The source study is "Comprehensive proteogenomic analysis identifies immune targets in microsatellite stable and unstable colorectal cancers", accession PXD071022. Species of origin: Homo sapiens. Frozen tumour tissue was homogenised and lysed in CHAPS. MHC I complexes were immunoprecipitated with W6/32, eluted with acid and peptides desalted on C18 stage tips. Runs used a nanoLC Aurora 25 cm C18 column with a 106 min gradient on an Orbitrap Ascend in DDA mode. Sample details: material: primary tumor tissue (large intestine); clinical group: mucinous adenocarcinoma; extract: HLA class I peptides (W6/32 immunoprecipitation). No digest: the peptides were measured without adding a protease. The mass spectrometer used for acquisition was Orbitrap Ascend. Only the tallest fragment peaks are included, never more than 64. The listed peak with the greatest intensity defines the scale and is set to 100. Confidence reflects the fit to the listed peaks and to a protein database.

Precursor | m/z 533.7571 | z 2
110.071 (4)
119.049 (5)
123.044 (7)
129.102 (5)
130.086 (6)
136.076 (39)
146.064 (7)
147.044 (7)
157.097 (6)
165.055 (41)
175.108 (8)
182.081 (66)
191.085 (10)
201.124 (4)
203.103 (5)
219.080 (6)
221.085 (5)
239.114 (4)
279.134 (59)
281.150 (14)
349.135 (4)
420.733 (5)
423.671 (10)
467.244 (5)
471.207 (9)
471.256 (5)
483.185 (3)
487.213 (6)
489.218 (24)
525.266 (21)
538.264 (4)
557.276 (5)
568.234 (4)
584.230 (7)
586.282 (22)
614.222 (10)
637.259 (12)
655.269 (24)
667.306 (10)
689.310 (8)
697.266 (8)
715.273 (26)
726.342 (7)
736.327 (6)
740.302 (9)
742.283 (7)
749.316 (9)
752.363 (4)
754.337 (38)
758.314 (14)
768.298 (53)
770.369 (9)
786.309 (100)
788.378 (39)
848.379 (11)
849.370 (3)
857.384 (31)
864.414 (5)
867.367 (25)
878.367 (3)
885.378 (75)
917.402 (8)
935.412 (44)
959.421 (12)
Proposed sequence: TTDENKVPY (prob. 99%)
Modified residues: none | Elemental formula: C46H71N11O18 | Calculated mass: 1065.4979 Da | Precursor error: +1.7 ppm | Matched intensity: 24% | Precursor neutral mass: 1065.500 Da | Residues whose order the peaks leave open: D3-K6
Peak identities: y1 (182.081), y2 (279.134), b7 (788.378), Imm-Y (136.076), b7-H2O (770.369), a2 (175.108), b6 (689.310), int(DENK) (487.213), y7 (864.414), int(ENKV) (471.256), b2 (203.103)
Another precursor seems to contribute: MSEEHTAVY/2 at m/z 533.73, with b2 (219.080), y2 (281.150), b5 (614.222), b6 (715.273), b7 (786.309), y7 (848.379), b8 (885.378), y8 (935.412)